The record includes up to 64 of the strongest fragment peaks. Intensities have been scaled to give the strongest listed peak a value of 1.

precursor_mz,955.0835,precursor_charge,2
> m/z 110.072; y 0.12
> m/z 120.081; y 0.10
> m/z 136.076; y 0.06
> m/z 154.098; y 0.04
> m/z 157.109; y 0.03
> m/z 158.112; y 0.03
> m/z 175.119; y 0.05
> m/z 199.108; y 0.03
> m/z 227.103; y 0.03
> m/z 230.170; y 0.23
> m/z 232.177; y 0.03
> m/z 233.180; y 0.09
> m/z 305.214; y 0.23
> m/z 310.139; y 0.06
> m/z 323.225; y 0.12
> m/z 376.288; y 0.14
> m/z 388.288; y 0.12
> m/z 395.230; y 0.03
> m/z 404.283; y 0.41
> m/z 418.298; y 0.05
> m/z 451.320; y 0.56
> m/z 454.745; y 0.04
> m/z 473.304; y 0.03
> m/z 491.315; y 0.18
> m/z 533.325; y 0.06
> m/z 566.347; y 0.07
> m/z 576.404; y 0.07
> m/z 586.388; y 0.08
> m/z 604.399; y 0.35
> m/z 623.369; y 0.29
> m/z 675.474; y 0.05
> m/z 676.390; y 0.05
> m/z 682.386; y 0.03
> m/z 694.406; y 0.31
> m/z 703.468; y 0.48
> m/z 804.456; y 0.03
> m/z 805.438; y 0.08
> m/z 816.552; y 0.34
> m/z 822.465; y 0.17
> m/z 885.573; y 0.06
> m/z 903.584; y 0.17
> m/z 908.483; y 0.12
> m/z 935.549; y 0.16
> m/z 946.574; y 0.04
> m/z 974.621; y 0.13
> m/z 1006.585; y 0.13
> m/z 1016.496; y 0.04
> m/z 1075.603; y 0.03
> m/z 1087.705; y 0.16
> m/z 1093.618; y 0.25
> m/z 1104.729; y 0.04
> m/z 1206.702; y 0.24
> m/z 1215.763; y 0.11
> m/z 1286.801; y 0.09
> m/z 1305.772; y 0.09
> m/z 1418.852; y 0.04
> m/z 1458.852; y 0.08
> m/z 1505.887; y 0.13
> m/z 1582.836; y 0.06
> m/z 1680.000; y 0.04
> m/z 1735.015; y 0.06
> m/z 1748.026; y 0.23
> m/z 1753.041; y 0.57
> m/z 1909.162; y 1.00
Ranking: {"(tmtpro)-VSLVLSALQAGN(deam)K(tmtpro)": "99%"}
Mods: a TMTpro tag on the N-terminus, deamidation on N12 and a TMTpro tag on K13
Precursor error: -0.9 ppm
Bond coverage: 12 of 12
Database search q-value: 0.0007
Organism: Python bivittatus
Precursor neutral mass: 1908.152 Da
Fragment assignments: {"precursor": 1909.16, "y(1)": 451.32, "b(4)": 703.47, "b(1)": 404.28, "b(3)": 604.40, "b(5)": 816.55, "y(4)": 694.41, "y(3)": 623.37, "y(8)": 1093.62, "y(9)": 1206.70, "cleaved tag": 305.21, "b(2)": 491.32, "b(6)": 903.58, "y(5)": 822.47, "b(8)": 1087.71, "y(6)": 935.55, "a(1)": 376.29, "y(7)": 1006.59, "y(12)": 1505.89, "b(7)": 974.62, "b(9)": 1215.76, "y(10)": 1305.77, "b(10)": 1286.80, "b(3)-18": 586.39, "b(12)": 1458.85, "y(5)-17": 805.44, "a(3)": 576.40, "y(2)": 566.35, "b(6)-18": 885.57, "a(4)": 675.47, "y(11)": 1418.85, "precursor-17^2": 946.57, "b(2)-18": 473.30, "y(8)-18": 1075.60}

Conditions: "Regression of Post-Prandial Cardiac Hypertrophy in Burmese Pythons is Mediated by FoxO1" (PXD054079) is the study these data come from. The sample comes from Python bivittatus. Conditions of this sample: material: heart ventricle tissue; mixed: pooled feeding timepoints (TMT multiplex). Proteins were cut into peptides with trypsin. Data acquired on Q Exactive HF-X. Fragment m/z values are singly charged equivalents where a charge could be assigned, and as recorded otherwise.